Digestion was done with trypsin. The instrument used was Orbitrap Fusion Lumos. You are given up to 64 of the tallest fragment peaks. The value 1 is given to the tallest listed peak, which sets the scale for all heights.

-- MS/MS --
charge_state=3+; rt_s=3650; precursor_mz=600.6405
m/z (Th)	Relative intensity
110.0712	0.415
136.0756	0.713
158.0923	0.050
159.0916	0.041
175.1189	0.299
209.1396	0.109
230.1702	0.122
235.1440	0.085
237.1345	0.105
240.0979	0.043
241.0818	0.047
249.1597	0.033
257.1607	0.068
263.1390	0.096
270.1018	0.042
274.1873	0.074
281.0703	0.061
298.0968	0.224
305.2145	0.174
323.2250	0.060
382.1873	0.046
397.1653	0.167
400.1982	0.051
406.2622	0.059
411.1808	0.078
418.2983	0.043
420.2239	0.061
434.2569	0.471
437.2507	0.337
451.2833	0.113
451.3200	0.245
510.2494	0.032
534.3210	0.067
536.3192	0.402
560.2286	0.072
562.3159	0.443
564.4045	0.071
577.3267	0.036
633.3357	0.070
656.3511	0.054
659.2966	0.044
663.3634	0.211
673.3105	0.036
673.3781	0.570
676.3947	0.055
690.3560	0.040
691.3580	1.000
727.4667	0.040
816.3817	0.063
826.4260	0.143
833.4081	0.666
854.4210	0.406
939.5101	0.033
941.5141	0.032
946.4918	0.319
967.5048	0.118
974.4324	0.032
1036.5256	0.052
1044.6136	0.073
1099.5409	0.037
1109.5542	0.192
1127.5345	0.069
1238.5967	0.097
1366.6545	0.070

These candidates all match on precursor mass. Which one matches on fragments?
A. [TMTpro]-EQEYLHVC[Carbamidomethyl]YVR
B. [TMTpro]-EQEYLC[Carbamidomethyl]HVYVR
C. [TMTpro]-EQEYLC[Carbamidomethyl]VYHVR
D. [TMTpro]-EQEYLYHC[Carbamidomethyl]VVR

The answer is B. b and y ions that find a matching peak: 13 for A, 16 for B, 14 for C and 12 for D.

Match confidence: 99%
Assigned peaks: immonium H at 110.0712, immonium Y at 136.0756, y1-NH3 at 158.0923, y1 at 175.1189, int HV-CO at 209.1396, int VY-CO at 235.1440, int HV at 237.1345, y2-NH3 at 257.1607, int VY at 263.1390, int C[Carbamidomethyl]H-CO at 270.1018, y2 at 274.1873, int C[Carbamidomethyl]H at 298.0968, intact tag at 305.2145, int C[Carbamidomethyl]HV at 397.1653, int HVY at 400.1982, a1 at 406.2622, int LC[Carbamidomethyl]H at 411.1808, y3-NH3 at 420.2239, b1 at 434.2569, y3 at 437.2507, int LC[Carbamidomethyl]HV at 510.2494, a2 at 534.3210, y4 at 536.3192, int C[Carbamidomethyl]HVY at 560.2286, b2 at 562.3159, y5-NH3 at 656.3511, a3 at 663.3634, y5 at 673.3781, b3 at 691.3580, y6-NH3 at 816.3817, a4 at 826.4260, y6 at 833.4081, b4 at 854.4210, a5 at 939.5101, y7 at 946.4918, b5 at 967.5048, a6 at 1099.5409, y8 at 1109.5542, b6 at 1127.5345, y9 at 1238.5967, y10 at 1366.6545